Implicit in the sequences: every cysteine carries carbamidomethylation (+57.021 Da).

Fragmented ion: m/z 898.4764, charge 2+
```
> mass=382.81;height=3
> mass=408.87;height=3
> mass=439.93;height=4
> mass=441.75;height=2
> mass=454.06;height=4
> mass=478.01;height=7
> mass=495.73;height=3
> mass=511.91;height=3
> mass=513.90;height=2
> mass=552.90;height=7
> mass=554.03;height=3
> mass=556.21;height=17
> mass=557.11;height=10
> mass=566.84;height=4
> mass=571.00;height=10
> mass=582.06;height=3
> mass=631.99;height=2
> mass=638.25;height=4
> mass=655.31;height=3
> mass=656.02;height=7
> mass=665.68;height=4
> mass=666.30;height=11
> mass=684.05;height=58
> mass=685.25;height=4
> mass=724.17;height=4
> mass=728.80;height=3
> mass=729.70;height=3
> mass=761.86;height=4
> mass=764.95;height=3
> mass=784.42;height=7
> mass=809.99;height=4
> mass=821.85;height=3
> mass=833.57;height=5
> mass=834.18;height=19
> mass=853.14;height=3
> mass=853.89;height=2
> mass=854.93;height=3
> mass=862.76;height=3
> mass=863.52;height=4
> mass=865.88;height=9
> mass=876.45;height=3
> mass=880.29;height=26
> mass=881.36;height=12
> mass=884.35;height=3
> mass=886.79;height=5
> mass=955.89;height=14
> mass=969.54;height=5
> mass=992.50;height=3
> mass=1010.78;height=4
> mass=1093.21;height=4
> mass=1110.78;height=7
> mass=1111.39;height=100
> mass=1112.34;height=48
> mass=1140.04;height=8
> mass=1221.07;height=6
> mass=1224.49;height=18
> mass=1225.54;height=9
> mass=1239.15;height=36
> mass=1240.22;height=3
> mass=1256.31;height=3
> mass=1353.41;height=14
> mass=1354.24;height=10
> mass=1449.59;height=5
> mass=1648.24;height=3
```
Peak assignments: b6-H2O 552.90, b6-H2O M+1 554.03, y5 556.21, b6 571.00, y6-NH3 638.25, y6 655.31, a7 656.02, b7-H2O 666.30, b7 684.05, b7 M+1 685.25, y7 784.42, y10 1111.39, y10 M+1 1112.34, y11 1224.49, y11 M+1 1225.54, b12 1239.15, b12 M+1 1240.22, y12 1353.41, y12 M+1 1354.24, b14 1449.59
Possible peptides:
- GDLGVEIPTEEVPIAQK isolated at M+1, probability 40%
Observed mass: 1794.938 Da (M+1 peak)

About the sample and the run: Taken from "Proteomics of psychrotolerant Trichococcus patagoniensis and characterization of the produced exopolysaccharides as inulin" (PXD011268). The sample under study is from Trichococcus patagoniensis. The study examines cold adaptation in the psychrotolerant bacterium Trichococcus patagoniensis, which grows best at 30 °C but can grow below 0 °C and produces exopolysaccharide in the cold. Proteomes of cells grown at 0 °C and 30 °C were compared in quadruplicate cultures. Each sample was split into 4 gel slices, and the exopolysaccharide was characterised. Experimental condition: strain: DSM 18806T; material: cells; treatment: growth at 0 °C; extract: French press lysate, in-gel tryptic digest; fraction: gel slice b. The digestion used trypsin. MS/MS on LTQ Orbitrap, fragmentation by CID. Expect fragment mass errors of up to 0.5 m/z.